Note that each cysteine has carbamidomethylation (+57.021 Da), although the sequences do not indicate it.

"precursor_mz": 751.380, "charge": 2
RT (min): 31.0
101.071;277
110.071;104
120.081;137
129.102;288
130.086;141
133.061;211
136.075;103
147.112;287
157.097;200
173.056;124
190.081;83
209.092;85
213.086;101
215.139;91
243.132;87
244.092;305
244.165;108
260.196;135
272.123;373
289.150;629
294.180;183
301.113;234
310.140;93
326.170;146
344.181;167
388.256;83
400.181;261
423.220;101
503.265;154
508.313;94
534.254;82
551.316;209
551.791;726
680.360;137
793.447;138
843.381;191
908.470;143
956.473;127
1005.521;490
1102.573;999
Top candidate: VGDQPPDIEYQIK (prob. 0.99)
Chemical formula: C67H104N16O23
Theoretical neutral mass: 1500.7460 Da
Bond coverage: 11 of 12
Protein match: Dynamin-2 (DNM2, P50570)
Species: Homo sapiens
Precursor neutral mass: 1500.745 Da
Residues whose order the peaks leave open: V1-G2
Fragment matches: imm(Q) (101.071) | a2 (129.102) | y1-NH3 (130.086) | imm(Y) (136.075) | y1 (147.112) | b2 (157.097) | GD internal (173.056) | PD internal (213.086) | IE-CO internal (215.139) | IE internal (243.132) | DQ internal (244.092) | y2 (260.196) | b3 (272.123) | GDQ internal (301.113) | PPD internal (310.140) | PDI internal (326.170) | y3 (388.256) | b4 (400.181) | PPDI internal (423.220) | y8 2+ (503.265) | IEYQ internal (534.254) | y4 (551.316) | y9 2+ (551.791) | y5 (680.360) | y6 (793.447) | y7 (908.470) | y8 (1005.521) | y9 (1102.573)

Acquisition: The sample derives from Homo sapiens. Experimental condition: run type: fraction series; strain: MHCC97H; material: cells; health: hepatocellular carcinoma; method: Q Exactive, data-dependent LC-MS/MS. The spectra were recorded with HCD fragmentation.